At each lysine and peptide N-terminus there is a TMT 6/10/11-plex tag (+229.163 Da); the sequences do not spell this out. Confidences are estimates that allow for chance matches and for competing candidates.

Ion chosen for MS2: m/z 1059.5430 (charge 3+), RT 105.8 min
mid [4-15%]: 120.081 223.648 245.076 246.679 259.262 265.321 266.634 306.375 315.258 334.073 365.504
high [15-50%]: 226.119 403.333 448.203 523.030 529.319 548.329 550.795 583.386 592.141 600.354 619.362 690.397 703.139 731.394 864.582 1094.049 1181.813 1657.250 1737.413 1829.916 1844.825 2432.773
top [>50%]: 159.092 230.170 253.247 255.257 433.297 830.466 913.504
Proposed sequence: LADAMVTWIESWDELNPAGASAAN[Deamidated]GK, probable
Precursor mass error: +5.4 ppm
Intensity explained: 48%
From protein: UDP-arabinopyranose mutase (KIW84_036192, A0A9D4Y4X1)
Location: 327-352
Protein's organism: Pisum sativum
Observed mass: 3175.607 Da
Ions assigned: 433.297 y2, 548.329 y3, 619.362 y4, 690.397 y5, 529.319 b3, 600.354 b4, 731.394 b5, 830.466 b6, 913.504 b7-H2O, 315.258 a1, 226.119 internal PAG, 245.076 internal DE, 159.092 immonium W, 230.170 cleaved tag

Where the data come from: Organism of origin: Lathyrus oleraceus subsp. oleraceus. Sample conditions: material: seed protein isolate. The digestion used trypsin. MS/MS acquired on Q Exactive.